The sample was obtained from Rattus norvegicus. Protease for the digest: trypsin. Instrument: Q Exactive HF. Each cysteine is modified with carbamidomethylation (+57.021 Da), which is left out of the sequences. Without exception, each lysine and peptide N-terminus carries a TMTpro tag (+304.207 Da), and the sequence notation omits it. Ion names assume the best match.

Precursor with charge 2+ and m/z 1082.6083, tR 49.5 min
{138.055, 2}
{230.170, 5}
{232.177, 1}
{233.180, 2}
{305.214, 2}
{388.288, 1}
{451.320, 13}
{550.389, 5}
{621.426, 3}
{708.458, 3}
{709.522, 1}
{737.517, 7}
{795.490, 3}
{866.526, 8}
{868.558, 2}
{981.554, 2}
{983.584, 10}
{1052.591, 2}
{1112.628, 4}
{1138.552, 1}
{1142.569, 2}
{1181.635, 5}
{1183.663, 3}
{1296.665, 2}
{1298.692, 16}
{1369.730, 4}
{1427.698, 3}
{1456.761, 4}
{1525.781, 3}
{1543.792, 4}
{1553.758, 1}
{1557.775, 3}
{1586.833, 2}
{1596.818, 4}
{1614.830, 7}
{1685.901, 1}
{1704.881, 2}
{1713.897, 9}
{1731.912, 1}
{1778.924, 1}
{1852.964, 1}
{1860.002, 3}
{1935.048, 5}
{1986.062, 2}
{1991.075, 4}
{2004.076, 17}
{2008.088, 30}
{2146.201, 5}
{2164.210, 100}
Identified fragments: 451.320 y1 +K | 550.389 y2 +V | 621.426 y3 +A | 708.458 y4 +S | 795.490 y5 +S | 866.526 y6 +A | 981.554 y7 +D | 1052.591 y8 +A | 1181.635 y9 +E | 1296.665 y10 +D | 1427.698 y11 +M | 737.517 b1 +K | 868.558 b2 +M | 983.584 b3 +D | 1112.628 b4 +E | 1183.663 b5 +A | 1298.692 b6 +D | 1369.730 b7 +A | 1456.761 b8 +S | 1543.792 b9 +S | 1614.830 b10 +A | 1713.897 b11 +V | 1525.781 b9-H2O | 1596.818 b10-H2O | 709.522 a1 | 1586.833 a10 | 1685.901 a11 | 2164.210 prec | 305.214 whole tag
Candidate: KMDEADASSAVK (99%)
Theoretical neutral mass: 2163.2027 Da
Mass error: -0.3 ppm
Share of listed intensity explained: 72%
Backbone bonds with an ion: 11 of 11
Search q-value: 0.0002
Protein's organism: Rattus norvegicus
Neutral mass: 2163.202 Da
Order taken from the database: none